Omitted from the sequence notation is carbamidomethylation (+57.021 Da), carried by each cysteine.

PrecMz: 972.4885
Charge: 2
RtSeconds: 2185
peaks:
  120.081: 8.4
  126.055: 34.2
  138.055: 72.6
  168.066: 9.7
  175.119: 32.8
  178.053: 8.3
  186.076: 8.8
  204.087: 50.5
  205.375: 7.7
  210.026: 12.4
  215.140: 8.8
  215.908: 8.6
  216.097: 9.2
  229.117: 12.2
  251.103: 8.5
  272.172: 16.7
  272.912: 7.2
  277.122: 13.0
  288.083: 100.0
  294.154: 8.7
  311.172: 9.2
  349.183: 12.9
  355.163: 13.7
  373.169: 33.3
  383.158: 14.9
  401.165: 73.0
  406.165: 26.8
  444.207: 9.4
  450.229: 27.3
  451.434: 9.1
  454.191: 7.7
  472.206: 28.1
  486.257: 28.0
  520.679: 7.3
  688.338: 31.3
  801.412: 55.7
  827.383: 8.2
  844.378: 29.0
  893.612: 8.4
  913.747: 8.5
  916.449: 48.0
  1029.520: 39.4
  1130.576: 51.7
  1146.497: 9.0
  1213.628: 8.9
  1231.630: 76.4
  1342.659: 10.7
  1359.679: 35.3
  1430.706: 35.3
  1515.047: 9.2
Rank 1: IN[+0.9840]GDIAQTTLDITHTSSR
Confidence in the match: secure, 99%
Could also be: none close
Mods: deamidation on N2 | Molecular formula: C80H134N24O32 | Monoisotopic mass: 1942.9596 Da | Mass error: +1.5 ppm | Matched intensity: 59% | Protein: Coiled-coil domain-containing protein 40 (CCDC40, Q4G0X9) | Residues: 670-687 | Species: Homo sapiens | Precursor neutral mass: 1942.962 Da
Marked peaks:
175.119,y1
349.183,y3
450.229,y4
688.338,y6
801.412,y7
916.449,y8
1029.520,y9
1130.576,y10
1231.630,y11
1359.679,y12
1430.706,y13
229.117,b2
401.165,b4
1213.628,y11-H2O
1342.659,y12-NH3
383.158,b4-H2O
373.169,a4
215.140,int(TL)
288.083,int(N[+0.9840]GD)

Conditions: The sample was prepared from Homo sapiens. Experimental condition: material: ejaculated spermatozoa. Proteolysis was carried out with trypsin. Fragmentation used: HCD.